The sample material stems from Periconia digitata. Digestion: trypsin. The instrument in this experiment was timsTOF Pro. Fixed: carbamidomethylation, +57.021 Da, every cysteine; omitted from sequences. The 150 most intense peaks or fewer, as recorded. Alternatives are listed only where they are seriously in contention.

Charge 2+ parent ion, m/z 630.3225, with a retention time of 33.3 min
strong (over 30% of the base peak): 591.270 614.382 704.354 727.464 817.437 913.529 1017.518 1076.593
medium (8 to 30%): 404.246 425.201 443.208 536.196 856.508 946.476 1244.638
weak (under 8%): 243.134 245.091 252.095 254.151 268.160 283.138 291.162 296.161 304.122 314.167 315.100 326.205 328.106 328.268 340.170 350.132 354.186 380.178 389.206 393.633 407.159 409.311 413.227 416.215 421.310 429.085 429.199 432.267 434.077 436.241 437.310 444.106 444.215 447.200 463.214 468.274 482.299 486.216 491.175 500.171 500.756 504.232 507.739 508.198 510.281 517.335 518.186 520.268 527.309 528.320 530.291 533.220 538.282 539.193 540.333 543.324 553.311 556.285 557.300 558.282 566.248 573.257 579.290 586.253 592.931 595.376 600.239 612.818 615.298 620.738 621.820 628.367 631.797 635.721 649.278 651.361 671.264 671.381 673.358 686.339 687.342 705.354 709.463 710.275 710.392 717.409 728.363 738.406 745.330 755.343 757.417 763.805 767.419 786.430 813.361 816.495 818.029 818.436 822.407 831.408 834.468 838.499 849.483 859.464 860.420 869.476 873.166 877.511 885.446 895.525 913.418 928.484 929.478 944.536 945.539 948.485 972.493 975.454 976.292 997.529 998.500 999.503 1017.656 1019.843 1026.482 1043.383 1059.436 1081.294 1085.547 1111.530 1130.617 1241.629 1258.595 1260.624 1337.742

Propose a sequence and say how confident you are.
ELAELLSDVDR
Estimated confidence: 99%

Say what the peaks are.
y3	389.206
y4	504.232
y5	591.270
y6	704.354
y7	817.437
y8	946.476
y9	1017.518
y10	1130.617
b2	243.134
b3	314.167
b4	443.208
b5	556.285
b10	1085.547
y5-H2O	573.257
y6-H2O	686.339
y8-H2O	928.484
y9-NH3++	500.756
y10-NH3++	557.300
b3-H2O	296.161
b4-H2O	425.201
b5-H2O	538.282
b6-H2O	651.361
b7-H2O	738.406
precursor-NH3++	621.820
b4 13C	444.215
y6-H2O 13C	687.342
y6 13C	705.354
y7 13C	818.436

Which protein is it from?
ENTH domain-containing protein (PDIGIT_LOCUS7865, A0A9W4UGW8), residues 145 to 155.

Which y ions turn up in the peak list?
y3, y4, y5, y6, y7, y8, y9 and y10.

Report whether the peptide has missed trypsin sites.
The peptide contains none.